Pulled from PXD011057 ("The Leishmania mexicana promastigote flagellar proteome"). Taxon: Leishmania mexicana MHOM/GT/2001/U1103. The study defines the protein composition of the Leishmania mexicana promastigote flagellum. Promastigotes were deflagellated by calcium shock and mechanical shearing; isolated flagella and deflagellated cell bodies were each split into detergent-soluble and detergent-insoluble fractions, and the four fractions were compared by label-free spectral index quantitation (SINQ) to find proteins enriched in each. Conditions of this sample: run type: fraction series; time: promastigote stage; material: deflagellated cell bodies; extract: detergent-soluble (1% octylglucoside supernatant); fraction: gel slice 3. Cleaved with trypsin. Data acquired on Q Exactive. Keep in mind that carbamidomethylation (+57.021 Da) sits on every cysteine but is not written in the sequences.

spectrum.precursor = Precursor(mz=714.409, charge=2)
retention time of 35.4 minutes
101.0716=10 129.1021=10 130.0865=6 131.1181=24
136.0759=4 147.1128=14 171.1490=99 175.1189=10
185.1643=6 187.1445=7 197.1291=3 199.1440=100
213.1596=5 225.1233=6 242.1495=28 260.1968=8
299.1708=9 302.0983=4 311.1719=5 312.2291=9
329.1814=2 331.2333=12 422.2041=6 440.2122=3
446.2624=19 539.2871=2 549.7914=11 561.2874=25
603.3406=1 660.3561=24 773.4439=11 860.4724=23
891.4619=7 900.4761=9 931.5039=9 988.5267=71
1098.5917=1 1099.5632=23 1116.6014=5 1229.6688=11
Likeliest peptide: VVLQGASLVDDALK (near certain)
PTMs: none | Monoisotopic mass: 1426.8031 Da | Share of listed intensity explained: 86% | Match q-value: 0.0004 | Protein match: phosphoglycerate mutase (2,3-diphosphoglycerate-independent) (LMXM_36_6650, E9AUA1) | Position in protein: 87-100 | Organism: Leishmania mexicana | Observed mass: 1426.803 Da | Order not fixed by the main ion series: none
Annotation: 147.1128 y1; 260.1968 y2; 331.2333 y3; 446.2624 y4; 561.2874 y5; 660.3561 y6; 773.4439 y7; 860.4724 y8; 931.5039 y9; 988.5267 y10; 1116.6014 y11; 1229.6688 y12; 199.1440 b2; 312.2291 b3; 129.1021 y1-H2O; 130.0865 y1-NH3; 1098.5917 y11-H2O; 1099.5632 y11-NH3; 549.7914 y11-H2O++; 171.1490 a2; 185.1643 internal-VL-CO; 213.1596 internal-VL; 242.1495 internal-LQ; 299.1708 internal-LQG; 302.0983 internal-DDA; 329.1814 internal-GASL; 101.0716 Imm-Q